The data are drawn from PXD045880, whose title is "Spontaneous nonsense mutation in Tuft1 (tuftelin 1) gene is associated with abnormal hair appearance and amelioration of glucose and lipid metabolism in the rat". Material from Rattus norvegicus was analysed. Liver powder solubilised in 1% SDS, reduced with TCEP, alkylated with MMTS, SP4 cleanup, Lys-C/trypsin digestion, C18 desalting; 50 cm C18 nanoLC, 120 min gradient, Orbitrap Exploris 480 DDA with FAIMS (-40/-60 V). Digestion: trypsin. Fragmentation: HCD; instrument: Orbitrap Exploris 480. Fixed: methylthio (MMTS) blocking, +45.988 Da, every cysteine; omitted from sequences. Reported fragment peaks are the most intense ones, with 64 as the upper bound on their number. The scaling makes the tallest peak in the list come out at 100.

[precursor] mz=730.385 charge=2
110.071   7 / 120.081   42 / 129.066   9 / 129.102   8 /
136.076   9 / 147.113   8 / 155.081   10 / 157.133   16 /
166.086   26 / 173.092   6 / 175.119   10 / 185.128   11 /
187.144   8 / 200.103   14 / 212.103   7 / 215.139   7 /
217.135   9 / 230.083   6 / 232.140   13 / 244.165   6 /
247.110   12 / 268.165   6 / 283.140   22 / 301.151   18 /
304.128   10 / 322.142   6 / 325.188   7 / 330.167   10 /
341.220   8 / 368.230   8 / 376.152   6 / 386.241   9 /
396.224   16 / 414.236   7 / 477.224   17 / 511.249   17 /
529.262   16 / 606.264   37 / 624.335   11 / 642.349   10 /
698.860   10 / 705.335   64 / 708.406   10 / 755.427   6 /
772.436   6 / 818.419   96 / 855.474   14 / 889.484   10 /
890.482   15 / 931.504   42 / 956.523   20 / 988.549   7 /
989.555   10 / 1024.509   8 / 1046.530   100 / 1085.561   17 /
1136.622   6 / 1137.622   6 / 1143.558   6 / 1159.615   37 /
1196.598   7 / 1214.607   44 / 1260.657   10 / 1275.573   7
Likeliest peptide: AGATLDILVENMGR, 99%
Molecular formula: C61H106N18O21S
Explained intensity: 59%
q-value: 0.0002
Species: Rattus norvegicus
Matched peaks:
110.071   7 "?" / 120.081   42 "?" / 129.066   9 "b_2+" / 129.102   8 "?" /
136.076   9 "?" / 147.113   8 "?" / 155.081   10 "internal AT-H2O" / 157.133   16 "?" /
166.086   26 "?" / 173.092   6 "internal AT" / 175.119   10 "y_1+" / 185.128   11 "?" /
187.144   8 "internal TL-CO" / 200.103   14 "b_3+" / 212.103   7 "?" / 215.139   7 "internal TL" /
217.135   9 "?" / 230.083   6 "?" / 232.140   13 "y_2+" / 244.165   6 "?" /
247.110   12 "?" / 268.165   6 "?" / 283.140   22 "b_4-H2O+" / 301.151   18 "b_4+" /
304.128   10 "?" / 322.142   6 "?" / 325.188   7 "?" / 330.167   10 "internal TLD" /
341.220   8 "?" / 368.230   8 "?" / 376.152   6 "?" / 386.241   9 "a_5+" /
396.224   16 "b_5-H2O+" / 414.236   7 "b_5+" / 477.224   17 "y_4+" / 511.249   17 "b_6-H2O+" /
529.262   16 "b_6+" / 606.264   37 "y_5+" / 624.335   11 "b_7-H2O+" / 642.349   10 "b_7+" /
698.860   10 "?" / 705.335   64 "y_6+" / 708.406   10 "?" / 755.427   6 "b_8+" /
772.436   6 "?" / 818.419   96 "y_7+" / 855.474   14 "?" / 889.484   10 "?" /
890.482   15 "?" / 931.504   42 "y_8+" / 956.523   20 "?" / 988.549   7 "?" /
989.555   10 "?" / 1024.509   8 "?" / 1046.530   100 "y_9+" / 1085.561   17 "?" /
1136.622   6 "?" / 1137.622   6 "?" / 1143.558   6 "?" / 1159.615   37 "y_10+" /
1196.598   7 "?" / 1214.607   44 "?" / 1260.657   10 "y_11+" / 1275.573   7 "?"
Looks chimeric with: VM[+15.9949]EETFSYLLGR [z=2] - b_2+ = 247.110 | b_3+ = 376.152 | y_6+ = 708.406 | y_7+ = 855.474 | y_8+ = 956.523 | y_9+ = 1085.561 | y_10+ = 1214.607